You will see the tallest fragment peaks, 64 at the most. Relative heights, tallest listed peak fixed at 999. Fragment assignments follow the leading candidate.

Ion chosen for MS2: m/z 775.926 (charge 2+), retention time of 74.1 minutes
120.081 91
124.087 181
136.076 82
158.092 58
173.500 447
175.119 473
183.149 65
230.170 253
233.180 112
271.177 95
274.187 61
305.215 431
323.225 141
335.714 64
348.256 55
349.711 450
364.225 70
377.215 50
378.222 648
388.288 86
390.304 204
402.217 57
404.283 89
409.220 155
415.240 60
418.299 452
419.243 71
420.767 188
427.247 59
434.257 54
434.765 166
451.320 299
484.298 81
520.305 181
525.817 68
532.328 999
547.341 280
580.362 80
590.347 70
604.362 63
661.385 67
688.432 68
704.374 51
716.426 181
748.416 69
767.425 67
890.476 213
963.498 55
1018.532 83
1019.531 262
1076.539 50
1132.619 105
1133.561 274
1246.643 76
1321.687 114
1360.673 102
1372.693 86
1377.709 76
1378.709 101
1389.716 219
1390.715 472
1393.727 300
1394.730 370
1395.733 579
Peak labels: {"y1 +R": 175.12, "y3 +MI": 419.24, "y4 +L": 532.33, "y6 +GD": 704.37, "y8 +SV": 890.48, "y10 +GE": 1076.54, "y11 +G": 1133.56, "b1 +[TMTpro]-I": 418.30, "b4 +GGE": 661.39, "b5 +S": 748.42, "b8 +VGD": 1019.53, "b9 +L": 1132.62, "y1-NH3": 158.09, "y2-NH3": 271.18, "y3-NH3": 402.22, "a1": 390.30, "tag ion": 305.22}
Peptide: [TMTpro]-IGGESVGDLMIR, probability 85%; else other, probability 15%
Calculated mass: 1549.8459 Da
Matched intensity: 34%
Backbone bonds with an ion: 8 of 11
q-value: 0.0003

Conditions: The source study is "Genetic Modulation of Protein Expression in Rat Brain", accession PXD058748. The sample comes from Rattus norvegicus. Experimental condition: material: whole brain. Digestion of the proteins employed trypsin. The instrument was Orbitrap Fusion, and the fragmentation method was HCD.